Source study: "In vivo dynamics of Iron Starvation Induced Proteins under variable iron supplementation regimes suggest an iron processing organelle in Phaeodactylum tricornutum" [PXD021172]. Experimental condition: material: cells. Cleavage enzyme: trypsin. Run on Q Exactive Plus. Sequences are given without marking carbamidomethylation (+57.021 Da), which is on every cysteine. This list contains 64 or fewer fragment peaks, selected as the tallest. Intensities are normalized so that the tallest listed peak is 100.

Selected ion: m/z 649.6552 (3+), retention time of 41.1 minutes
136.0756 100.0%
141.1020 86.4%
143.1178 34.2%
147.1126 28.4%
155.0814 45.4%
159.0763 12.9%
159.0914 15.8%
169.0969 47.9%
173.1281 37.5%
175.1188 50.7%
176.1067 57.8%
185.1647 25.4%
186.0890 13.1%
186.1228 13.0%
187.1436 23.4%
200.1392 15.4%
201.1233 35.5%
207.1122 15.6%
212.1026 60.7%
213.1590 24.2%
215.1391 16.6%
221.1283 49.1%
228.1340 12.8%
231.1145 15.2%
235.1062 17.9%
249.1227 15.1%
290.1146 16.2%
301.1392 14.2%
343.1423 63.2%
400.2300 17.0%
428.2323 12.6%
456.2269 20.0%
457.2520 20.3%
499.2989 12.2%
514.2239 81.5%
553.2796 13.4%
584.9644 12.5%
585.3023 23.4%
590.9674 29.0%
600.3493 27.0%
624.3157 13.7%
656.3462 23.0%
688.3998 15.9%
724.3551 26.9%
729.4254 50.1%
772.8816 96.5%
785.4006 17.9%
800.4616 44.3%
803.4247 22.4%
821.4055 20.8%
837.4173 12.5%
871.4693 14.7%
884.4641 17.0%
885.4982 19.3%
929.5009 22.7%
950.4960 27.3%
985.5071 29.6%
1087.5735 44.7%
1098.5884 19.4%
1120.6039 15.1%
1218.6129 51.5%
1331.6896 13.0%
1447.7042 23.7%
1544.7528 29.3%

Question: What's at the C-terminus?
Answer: K, that is, lysine.

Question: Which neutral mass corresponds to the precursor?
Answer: Neutral mass: 1945.944 Da; formula: (m/z − 1.00728) × 3.

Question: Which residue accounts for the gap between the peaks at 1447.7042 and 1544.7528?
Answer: Taking the difference yields 97.0486, in agreement with proline (P), residue mass 97.0528.

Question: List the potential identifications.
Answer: FTGPPPDDGIFDEQGKVK (prob. 0.99)

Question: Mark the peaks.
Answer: y1 = 147.1126; a2 = 221.1283; b2-H2O = 231.1145; b2 = 249.1227; y6 = 688.3998; y13 2+ = 724.3551; y14 2+ = 772.8816; y7 = 803.4247; y15 2+ = 821.4055; y8 = 950.4960; y10 = 1120.6039; y13 = 1447.7042; y14 = 1544.7528

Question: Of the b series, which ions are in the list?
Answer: b2.

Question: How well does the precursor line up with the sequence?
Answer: The error is +0.8 ppm relative to the theoretical m/z of 649.6547.

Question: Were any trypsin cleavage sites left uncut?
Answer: n = 1; after K16.

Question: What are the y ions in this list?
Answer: y1, y6, y7, y8, y10, y13, y14 and y15.